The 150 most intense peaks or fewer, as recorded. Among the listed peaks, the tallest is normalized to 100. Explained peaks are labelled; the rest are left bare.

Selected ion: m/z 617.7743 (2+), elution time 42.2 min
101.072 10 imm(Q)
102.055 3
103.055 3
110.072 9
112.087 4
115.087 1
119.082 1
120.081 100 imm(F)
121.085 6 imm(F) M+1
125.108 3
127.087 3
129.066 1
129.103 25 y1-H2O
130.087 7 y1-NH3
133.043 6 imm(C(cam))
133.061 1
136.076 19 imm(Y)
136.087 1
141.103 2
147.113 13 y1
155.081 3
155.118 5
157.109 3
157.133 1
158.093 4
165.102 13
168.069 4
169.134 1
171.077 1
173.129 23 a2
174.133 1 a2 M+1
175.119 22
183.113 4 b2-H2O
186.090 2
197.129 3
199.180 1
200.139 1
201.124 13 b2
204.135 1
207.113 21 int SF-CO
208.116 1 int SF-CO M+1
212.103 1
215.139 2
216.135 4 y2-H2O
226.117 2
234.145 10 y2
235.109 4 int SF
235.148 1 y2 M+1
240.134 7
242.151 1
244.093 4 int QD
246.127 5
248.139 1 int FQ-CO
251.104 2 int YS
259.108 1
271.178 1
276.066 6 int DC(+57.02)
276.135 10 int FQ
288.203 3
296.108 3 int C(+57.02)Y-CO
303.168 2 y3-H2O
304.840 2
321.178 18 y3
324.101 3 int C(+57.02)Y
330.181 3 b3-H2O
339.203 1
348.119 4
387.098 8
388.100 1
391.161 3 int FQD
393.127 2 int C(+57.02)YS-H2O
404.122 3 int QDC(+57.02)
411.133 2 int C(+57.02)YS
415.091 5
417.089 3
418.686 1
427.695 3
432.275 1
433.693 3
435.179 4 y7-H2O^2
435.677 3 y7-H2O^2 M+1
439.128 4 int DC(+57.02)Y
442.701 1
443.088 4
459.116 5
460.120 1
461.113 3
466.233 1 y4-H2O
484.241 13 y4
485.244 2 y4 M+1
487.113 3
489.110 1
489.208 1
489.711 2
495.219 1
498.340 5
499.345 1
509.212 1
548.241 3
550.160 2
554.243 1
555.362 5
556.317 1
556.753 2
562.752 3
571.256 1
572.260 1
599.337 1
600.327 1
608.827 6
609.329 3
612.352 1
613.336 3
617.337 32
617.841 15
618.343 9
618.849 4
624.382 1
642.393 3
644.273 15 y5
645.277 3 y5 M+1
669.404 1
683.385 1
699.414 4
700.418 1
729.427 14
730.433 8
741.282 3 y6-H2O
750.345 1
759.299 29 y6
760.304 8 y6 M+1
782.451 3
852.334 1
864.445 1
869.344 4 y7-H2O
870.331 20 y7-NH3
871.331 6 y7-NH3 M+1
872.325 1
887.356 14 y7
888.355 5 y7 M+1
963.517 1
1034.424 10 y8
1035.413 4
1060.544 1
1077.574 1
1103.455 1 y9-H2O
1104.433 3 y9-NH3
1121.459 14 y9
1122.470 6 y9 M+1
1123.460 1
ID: LSFQDC(+57.02)YSSK
Probability: 0.99
Chemical formula: C53H79N13O19S
Calculated monoisotopic mass: 1233.5336 Da
Mass error: +0.4 ppm
Matched intensity: 60%
Bonds covered: 9 of 9
Source protein: Enoyl-CoA hydratase, mitochondrial (ECHS1, P30084)
Location: 106-115
Organism: Homo sapiens
Precursor neutral mass: 1233.534 Da

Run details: Species: Homo sapiens. The sample: material: liver tissue; method: LC-MS/MS, Q Exactive HF. The peptide ions were fragmented by HCD.